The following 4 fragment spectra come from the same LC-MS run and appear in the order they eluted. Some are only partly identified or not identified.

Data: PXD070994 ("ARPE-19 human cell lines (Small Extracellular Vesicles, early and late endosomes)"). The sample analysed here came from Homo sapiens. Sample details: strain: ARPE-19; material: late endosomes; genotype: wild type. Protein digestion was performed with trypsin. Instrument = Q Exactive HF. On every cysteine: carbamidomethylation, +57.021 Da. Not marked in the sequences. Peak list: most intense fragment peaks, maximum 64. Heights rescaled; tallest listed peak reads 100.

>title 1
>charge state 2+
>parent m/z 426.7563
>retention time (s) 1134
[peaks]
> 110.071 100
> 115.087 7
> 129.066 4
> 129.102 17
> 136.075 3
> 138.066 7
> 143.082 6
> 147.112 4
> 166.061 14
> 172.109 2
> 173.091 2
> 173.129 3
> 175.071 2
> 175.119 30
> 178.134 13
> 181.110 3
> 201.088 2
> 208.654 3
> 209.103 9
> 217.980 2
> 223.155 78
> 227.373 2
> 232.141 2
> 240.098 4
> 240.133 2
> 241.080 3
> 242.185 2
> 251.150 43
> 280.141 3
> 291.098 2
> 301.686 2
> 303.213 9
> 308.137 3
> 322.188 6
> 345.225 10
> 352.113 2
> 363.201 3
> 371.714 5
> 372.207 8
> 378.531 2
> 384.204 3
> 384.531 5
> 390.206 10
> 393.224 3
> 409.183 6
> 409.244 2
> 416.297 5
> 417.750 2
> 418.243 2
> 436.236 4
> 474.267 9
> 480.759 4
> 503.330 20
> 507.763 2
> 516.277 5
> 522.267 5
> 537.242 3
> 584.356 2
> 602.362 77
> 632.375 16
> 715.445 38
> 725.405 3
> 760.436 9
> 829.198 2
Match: HIKELGR - 0.90
Formula: C37H65N13O10
Share of listed intensity explained: 60%
Neutral mass: 851.498 Da
Marked peaks:
y1 175.119
y2 232.141
y3 345.225
y4 474.267
y5 602.362
y5^2 301.686
y6 715.445
b2 251.150
y5-H2O 584.356
a2 223.155
precursor-H2O^2 417.750
precursor-NH3^2 418.243
int IK 242.185
immonium H 110.071

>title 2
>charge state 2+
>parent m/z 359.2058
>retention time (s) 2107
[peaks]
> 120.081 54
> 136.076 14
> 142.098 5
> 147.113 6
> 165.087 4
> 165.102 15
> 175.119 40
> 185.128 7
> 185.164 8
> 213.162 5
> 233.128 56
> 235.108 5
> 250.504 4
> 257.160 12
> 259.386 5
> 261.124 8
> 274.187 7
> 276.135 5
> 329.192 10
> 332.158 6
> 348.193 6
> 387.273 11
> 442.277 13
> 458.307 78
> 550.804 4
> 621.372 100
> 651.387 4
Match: unassigned
Neutral mass: 716.397 Da

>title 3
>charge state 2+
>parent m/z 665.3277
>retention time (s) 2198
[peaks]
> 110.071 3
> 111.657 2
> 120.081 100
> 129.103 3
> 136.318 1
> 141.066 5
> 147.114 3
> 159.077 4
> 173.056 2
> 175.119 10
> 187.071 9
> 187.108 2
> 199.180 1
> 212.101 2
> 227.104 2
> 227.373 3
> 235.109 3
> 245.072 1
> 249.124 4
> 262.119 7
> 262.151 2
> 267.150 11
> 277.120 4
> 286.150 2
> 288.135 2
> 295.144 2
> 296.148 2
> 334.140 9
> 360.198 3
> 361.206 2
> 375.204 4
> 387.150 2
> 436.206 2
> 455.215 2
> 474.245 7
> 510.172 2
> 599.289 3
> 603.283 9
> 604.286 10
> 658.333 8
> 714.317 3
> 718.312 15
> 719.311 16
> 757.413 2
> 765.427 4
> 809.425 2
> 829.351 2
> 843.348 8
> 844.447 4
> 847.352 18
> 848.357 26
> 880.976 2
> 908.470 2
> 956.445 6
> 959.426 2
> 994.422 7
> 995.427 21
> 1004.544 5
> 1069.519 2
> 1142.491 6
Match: GDVDVSVPEVEGK - 0.65
Neutral mass: 1328.641 Da
Marked peaks:
y1 147.114
y6 658.333
y7 757.413
y8 844.447
b2 173.056
b4 387.150
y1-H2O 129.103
y2-NH3 187.108
Likely also present: ADFFEDENGQR, 2+, precursor 664.28. Ions: y1 175.119, b2 187.071, b3 334.140, y3 360.198, y4 474.245, y5 603.283, y6 718.312, y7 847.352, y8 994.422

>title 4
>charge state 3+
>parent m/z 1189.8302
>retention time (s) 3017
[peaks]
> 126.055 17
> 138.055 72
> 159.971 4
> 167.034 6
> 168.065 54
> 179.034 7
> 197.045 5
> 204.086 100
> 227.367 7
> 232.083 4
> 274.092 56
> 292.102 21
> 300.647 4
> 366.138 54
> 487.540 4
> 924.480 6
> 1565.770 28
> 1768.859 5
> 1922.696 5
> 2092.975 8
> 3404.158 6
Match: no confident match
Neutral mass: 3566.469 Da